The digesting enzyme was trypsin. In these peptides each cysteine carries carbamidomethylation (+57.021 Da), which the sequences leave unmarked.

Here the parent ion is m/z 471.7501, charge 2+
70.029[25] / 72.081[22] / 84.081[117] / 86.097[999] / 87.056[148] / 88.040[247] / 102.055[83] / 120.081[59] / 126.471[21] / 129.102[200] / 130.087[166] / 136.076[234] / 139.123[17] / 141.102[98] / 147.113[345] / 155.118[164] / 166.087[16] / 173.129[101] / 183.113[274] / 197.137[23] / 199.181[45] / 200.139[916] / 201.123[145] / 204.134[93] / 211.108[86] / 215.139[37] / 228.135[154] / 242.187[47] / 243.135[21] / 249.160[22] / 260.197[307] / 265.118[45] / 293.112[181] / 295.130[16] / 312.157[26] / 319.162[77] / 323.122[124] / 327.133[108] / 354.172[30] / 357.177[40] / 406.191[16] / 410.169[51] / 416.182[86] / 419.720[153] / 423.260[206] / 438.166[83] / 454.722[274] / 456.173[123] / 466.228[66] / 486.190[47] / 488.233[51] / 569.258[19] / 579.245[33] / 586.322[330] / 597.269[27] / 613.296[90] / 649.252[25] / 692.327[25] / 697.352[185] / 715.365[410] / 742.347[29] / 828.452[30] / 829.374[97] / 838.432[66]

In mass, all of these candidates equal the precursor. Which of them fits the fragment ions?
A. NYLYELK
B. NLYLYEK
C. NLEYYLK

C, peptide NLEYYLK.

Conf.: near certain
Fragment annotation: 84.081 (K-NH3 immonium), 86.097 (L/I immonium), 87.056 (a1), 102.055 (E immonium), 129.102 (y1-H2O), 130.087 (y1-NH3), 136.076 (Y immonium), 147.113 (y1), 200.139 (a2), 211.108 (b2-NH3), 215.139 (internal LE-CO), 228.135 (b2), 242.187 (y2-H2O), 243.135 (internal LE), 260.197 (y2), 265.118 (internal EY-CO), 293.112 (internal EY), 327.133 (internal YY), 357.177 (b3), 423.260 (y3), 569.258 (internal LEYY), 586.322 (y4), 697.352 (y5-H2O), 715.365 (y5), 828.452 (y6)